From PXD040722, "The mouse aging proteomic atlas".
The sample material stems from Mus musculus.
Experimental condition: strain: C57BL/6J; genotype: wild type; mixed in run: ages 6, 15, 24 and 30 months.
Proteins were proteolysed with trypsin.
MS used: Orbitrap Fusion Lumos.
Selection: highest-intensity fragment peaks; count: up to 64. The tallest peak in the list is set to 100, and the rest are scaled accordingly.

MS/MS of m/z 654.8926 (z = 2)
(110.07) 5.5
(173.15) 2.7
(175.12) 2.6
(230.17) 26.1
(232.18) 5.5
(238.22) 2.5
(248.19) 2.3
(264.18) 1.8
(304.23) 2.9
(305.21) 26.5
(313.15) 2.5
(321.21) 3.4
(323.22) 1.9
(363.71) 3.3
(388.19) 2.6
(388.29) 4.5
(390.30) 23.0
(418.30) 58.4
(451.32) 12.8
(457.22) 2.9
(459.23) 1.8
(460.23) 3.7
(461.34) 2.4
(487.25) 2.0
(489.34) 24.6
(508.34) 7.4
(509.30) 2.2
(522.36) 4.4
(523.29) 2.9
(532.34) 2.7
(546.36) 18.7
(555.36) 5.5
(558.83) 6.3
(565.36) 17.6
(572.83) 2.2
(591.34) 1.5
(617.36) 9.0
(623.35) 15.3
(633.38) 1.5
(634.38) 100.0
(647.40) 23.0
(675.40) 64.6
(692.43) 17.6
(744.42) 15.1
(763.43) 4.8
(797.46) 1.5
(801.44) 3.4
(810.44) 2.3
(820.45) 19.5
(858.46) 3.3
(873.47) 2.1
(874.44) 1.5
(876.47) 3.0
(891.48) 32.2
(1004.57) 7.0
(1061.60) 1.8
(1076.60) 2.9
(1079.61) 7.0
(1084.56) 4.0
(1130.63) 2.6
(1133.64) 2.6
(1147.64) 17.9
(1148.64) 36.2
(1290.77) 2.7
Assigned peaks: 418.30 [b1] | 891.48 [y6] | 305.21 [tag ion] | 390.30 [a1] | 565.36 [y3] | 744.42 [b4] | 451.32 [y1] | 508.34 [y2] | 801.44 [b5] | 858.46 [b6] | 532.34 [b2] | 873.47 [y6-H2O]
Match: [TMTpro]-INPDGGK[TMTpro]
Conf.: about even, 45%
Not ruled out: [TMTpro]-LNPDGGK[TMTpro], about even, 45%
These differ only by I and L, which have the same mass.
Neutral mass: 1307.771 Da